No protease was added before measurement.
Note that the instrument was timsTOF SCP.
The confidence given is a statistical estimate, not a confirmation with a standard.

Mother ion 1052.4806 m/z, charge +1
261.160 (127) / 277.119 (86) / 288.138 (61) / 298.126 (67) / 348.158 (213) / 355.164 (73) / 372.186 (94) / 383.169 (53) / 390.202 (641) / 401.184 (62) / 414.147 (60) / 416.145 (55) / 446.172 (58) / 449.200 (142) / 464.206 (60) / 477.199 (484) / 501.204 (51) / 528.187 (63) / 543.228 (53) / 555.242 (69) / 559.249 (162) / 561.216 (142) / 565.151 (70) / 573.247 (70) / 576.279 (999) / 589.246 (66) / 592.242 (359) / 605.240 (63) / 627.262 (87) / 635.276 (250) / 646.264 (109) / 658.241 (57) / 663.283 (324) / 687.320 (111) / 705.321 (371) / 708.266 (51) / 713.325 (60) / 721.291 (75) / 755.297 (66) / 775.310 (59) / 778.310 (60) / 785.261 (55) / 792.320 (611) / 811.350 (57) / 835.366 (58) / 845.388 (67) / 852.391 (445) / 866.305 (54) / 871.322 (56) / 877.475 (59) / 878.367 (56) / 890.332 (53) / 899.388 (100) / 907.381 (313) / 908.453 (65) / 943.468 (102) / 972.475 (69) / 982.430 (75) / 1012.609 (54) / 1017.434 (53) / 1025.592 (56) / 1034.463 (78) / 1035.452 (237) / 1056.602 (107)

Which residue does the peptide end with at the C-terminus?
K (lysine).

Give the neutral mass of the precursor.
Take the m/z, subtract 1.00728, multiply what remains by 1, and you get 1051.473 Da.

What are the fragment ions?
y2 = 261.160; y3 = 390.202; y4 = 576.279; y5 = 705.321; y6 = 852.391; b3 = 348.158; b4 = 477.199; b5 = 663.283; b6 = 792.320; y3-H2O = 372.186; y4-NH3 = 559.249; y5-H2O = 687.320; y6-NH3 = 835.366; a4 = 449.200; a5 = 635.276; parent-H2O = 1034.463; parent-NH3 = 1035.452; int EF = 277.119; int EFEW = 592.242

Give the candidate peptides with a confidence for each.
AEFEWENK, probability 99%

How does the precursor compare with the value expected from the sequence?
With a calculated m/z of 1052.4684, the error comes to +11.6 ppm.